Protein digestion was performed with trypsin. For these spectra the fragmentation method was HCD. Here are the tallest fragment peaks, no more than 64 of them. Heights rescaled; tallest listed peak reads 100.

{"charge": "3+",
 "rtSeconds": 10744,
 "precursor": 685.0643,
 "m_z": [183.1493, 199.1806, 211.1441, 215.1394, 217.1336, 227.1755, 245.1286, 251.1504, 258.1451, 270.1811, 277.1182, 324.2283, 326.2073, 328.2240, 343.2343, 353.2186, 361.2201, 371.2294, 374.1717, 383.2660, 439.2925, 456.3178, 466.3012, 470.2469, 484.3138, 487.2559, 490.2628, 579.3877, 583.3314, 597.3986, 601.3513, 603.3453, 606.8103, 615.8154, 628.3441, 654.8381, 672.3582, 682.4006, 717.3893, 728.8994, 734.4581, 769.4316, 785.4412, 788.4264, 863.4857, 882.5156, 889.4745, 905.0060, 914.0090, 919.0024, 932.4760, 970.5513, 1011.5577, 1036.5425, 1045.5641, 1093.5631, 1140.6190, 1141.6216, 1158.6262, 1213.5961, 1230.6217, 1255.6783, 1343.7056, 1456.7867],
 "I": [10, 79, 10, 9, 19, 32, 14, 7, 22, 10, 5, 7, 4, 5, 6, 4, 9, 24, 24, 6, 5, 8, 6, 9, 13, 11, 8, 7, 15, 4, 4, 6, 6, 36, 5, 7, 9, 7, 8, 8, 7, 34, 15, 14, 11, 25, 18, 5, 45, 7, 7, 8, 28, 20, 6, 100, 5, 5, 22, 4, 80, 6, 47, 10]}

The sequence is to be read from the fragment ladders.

A precursor at m/z 685.0643 with charge 3+ means a neutral mass of 2052.171 Da.

y series, reading in from the C-terminus, initial value water plus a proton (19.018):
y? 361.2201: +342.2023 = a gap, left open
y? 490.2628: +129.0427 = E
y? 603.3453: +113.0825 = L/I
y? 717.3893: +114.0440 = N
y? 788.4264: +71.0371 = A
y? 889.4745: +101.0481 = T
y? 1036.5425: +147.0680 = F
y? 1093.5631: +57.0206 = G
y? 1230.6217: +137.0586 = H
y? 1343.7056: +113.0839 = L/I
y? 1456.7867: +113.0811 = L/I
From the end of the y ladder to the whole peptide (MH+): 596.39 = a gap, left open

The b series goes from the N-terminus, and its starting value is a proton (1.007):
b2 227.1755: +226.1682 = possibly L/I + L/I
b3 328.2240: +101.0485 = T
b? 484.3138: +156.0898 = tentatively R, or G + V, order unknown
b? 597.3986: +113.0848 = L/I

Sequence with mass gaps: (226.1682 Da)T(156.0898 Da)LLLHGFTANLE(342.2023 Da). L stands for leucine or isoleucine, which have the same mass.

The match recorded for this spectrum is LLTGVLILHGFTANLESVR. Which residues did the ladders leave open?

The gap of 226.1682 is LL, calculated 226.168.
The gap of 156.0898 is GV, calculated 156.090.
The gap of 342.2023 is SVR, calculated 342.202.
Its calculated mass is 2052.173 Da, and the precursor gives 2052.171.

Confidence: 0.99
Labelled peaks:
199.18	a2
215.14	int(LT)
227.18	b2
251.15	int(LH)
258.15	int(TGV)
270.18	int(GVL)
328.22	b3
361.22	y3
371.23	int(LTGV)
383.27	int(GVLI)
456.32	a5
466.30	b5-H2O
484.31	b5
490.26	y4
579.39	b6-H2O
597.40	b6
603.35	y5
606.81	y11-H2O++
615.82	y11++
672.36	y12++
717.39	y6
728.90	y13++
785.44	y14++
788.43	y7
863.49	y16++
889.47	y8
905.01	y17-H2O++
914.01	y17++
970.55	y18++
1036.54	y9
1093.56	y10
1213.60	y11-NH3
1230.62	y11
1343.71	y12
1456.79	y13